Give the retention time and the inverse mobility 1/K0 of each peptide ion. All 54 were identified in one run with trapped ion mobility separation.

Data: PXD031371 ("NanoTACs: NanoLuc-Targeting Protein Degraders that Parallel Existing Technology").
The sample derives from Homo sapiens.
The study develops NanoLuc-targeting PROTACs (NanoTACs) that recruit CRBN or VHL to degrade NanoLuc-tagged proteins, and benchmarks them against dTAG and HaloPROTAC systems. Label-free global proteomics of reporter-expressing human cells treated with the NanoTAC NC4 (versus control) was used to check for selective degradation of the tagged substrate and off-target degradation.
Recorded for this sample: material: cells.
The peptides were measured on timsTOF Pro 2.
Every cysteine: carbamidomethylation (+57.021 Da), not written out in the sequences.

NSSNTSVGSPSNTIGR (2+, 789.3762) RT 39.5 min; 1/K0 = 0.982
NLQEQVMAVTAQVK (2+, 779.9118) RT 87.2 min; 1/K0 = 1.017
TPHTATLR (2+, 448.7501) RT 11.4 min; 1/K0 = 0.784
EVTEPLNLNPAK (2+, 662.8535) RT 64.1 min; 1/K0 = 0.938
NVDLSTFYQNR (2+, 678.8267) RT 75.4 min; 1/K0 = 0.949
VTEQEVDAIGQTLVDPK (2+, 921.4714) RT 89.0 min; 1/K0 = 1.136
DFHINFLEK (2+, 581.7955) RT 82.8 min; 1/K0 = 0.907
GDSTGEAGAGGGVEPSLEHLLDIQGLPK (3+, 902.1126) RT 102.2 min; 1/K0 = 0.967
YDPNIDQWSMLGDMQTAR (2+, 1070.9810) RT 97.7 min; 1/K0 = 1.166
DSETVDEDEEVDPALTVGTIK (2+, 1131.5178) RT 88.6 min; 1/K0 = 1.207
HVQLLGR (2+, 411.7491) RT 35.3 min; 1/K0 = 0.754
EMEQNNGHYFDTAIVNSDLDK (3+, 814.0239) RT 78.1 min; 1/K0 = 0.920
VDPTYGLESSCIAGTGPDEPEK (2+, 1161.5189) RT 76.6 min; 1/K0 = 1.218
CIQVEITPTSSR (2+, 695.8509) RT 57.5 min; 1/K0 = 0.940
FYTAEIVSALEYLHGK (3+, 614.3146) RT 103.3 min; 1/K0 = 0.891
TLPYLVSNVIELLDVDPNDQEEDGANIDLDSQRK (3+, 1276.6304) RT 115.4 min; 1/K0 = 1.150
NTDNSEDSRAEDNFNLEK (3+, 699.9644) RT 48.9 min; 1/K0 = 0.821
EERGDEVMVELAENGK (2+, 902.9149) RT 66.9 min; 1/K0 = 1.067
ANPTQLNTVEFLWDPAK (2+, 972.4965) RT 100.6 min; 1/K0 = 1.127
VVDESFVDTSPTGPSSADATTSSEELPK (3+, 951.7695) RT 79.9 min; 1/K0 = 1.002
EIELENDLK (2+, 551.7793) RT 61.9 min; 1/K0 = 0.867
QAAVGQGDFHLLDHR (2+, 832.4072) RT 58.8 min; 1/K0 = 1.080
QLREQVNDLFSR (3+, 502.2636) RT 64.9 min; 1/K0 = 0.739
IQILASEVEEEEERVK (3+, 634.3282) RT 77.8 min; 1/K0 = 0.866
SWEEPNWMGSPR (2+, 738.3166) RT 79.4 min; 1/K0 = 0.949
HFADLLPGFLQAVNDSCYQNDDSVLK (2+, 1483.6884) RT 108.6 min; 1/K0 = 1.400
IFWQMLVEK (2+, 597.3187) RT 96.8 min; 1/K0 = 0.905
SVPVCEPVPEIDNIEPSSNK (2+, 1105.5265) RT 83.8 min; 1/K0 = 1.189
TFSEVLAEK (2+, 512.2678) RT 55.5 min; 1/K0 = 0.820
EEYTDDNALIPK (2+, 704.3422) RT 64.7 min; 1/K0 = 0.950
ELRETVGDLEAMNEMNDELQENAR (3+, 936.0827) RT 90.9 min; 1/K0 = 0.960
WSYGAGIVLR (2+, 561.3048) RT 80.3 min; 1/K0 = 0.880
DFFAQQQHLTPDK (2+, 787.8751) RT 61.8 min; 1/K0 = 1.013
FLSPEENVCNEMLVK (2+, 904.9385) RT 85.3 min; 1/K0 = 1.085
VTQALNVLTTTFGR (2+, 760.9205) RT 91.3 min; 1/K0 = 1.010
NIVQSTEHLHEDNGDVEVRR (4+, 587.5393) RT 48.2 min; 1/K0 = 0.850
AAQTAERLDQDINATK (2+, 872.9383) RT 46.3 min; 1/K0 = 1.089
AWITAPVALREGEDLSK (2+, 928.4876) RT 85.3 min; 1/K0 = 1.210
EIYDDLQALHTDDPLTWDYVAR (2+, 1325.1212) RT 104.6 min; 1/K0 = 1.322
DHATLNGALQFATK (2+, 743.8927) RT 68.2 min; 1/K0 = 0.991
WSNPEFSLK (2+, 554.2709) RT 71.0 min; 1/K0 = 0.848
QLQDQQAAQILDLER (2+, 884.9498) RT 84.2 min; 1/K0 = 1.084
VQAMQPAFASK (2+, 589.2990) RT 48.8 min; 1/K0 = 0.878
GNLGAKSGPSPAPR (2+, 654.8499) RT 39.8 min; 1/K0 = 0.994
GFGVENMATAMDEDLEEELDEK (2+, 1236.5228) RT 109.2 min; 1/K0 = 1.235
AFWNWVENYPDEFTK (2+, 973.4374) RT 107.1 min; 1/K0 = 1.118
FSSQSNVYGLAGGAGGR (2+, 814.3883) RT 60.6 min; 1/K0 = 1.009
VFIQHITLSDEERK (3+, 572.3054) RT 57.0 min; 1/K0 = 0.840
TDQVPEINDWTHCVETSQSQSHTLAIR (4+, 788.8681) RT 85.9 min; 1/K0 = 0.969
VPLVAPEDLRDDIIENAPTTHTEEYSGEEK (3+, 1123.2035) RT 90.3 min; 1/K0 = 1.083
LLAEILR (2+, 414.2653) RT 71.3 min; 1/K0 = 0.777
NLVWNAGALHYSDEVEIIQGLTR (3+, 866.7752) RT 105.3 min; 1/K0 = 0.957
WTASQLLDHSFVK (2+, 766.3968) RT 86.3 min; 1/K0 = 1.042
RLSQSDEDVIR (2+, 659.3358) RT 38.9 min; 1/K0 = 0.935